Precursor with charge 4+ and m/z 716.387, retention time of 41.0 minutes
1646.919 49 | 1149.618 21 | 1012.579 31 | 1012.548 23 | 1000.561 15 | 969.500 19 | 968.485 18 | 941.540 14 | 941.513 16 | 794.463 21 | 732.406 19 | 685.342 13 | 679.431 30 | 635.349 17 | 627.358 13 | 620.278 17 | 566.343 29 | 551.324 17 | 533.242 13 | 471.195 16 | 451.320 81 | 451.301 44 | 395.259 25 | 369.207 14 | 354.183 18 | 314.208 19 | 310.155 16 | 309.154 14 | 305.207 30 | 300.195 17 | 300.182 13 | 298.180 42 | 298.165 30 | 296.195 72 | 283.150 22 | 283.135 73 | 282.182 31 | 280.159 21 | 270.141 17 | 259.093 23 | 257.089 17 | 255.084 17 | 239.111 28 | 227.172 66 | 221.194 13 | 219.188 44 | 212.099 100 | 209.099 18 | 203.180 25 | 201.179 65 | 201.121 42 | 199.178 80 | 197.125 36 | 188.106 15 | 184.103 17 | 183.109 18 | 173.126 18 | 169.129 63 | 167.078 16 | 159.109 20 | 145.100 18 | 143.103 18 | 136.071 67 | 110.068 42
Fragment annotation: y1 +K[+304.2054] (451.32) | y2 +D (566.34) | y3 +L (679.43) | y4 +D (794.46) | y5 +F (941.51) | y6 +A (1012.55) | y7 +H (1149.62) | y12 (1646.92) | y16++ (1000.56) | b2 +IL (227.17) | b3 +S (314.21) | b3-H2O (296.20) | b4-H2O (395.26) | a2 (199.18) | int(PVTVTH) (635.35)
Peptide candidates:
1. ILSVISSYPNAAPVTVTHAFDLDK[+304.2054] - 0.90
Modified residues: an iTRAQ 8-plex tag on K24
Molecular formula: C124[13C]7H208N31[15N]O39
Theoretical neutral mass: 2861.5482 Da
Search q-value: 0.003
Protein: Legume lectin domain-containing protein (Ahy_A07g036504, A0A445CGB9)
Protein's organism: Arachis hypogaea
Precursor neutral mass: 2861.519 Da
Order not fixed by the main ion series: V4-Y8, P9-A12, P13-T17

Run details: The sample analysed here came from Arachis hypogaea. Sample details: run type: fraction series; material: shell; extract: high-pH reversed-phase peptide fraction; itraq channels: mixed treatment conditions. The protein sample was treated with trypsin for digestion. Run on TripleTOF 5600.